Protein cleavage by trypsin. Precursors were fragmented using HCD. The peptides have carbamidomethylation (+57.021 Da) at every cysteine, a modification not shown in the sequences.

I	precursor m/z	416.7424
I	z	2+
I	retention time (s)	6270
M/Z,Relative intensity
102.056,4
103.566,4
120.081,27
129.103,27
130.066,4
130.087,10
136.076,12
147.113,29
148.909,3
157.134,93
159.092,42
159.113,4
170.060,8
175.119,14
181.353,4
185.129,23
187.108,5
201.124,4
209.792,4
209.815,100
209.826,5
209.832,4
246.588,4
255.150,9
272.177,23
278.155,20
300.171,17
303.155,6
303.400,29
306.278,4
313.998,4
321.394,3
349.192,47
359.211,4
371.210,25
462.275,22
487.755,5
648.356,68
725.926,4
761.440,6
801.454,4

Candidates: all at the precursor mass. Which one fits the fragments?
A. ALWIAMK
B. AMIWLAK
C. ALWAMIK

Candidate A. Ion matches (b and y): 8 for A, 2 for B and 6 for C.

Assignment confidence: 99%
Peak identities:
y1-H2O	129.103
y1-NH3	130.087
y1	147.113
a2	157.134
immonium W	159.092
b2	185.129
int LW-CO	272.177
y2	278.155
int LW	300.171
y3	349.192
b3	371.210
y4	462.275
y5	648.356
y6	761.440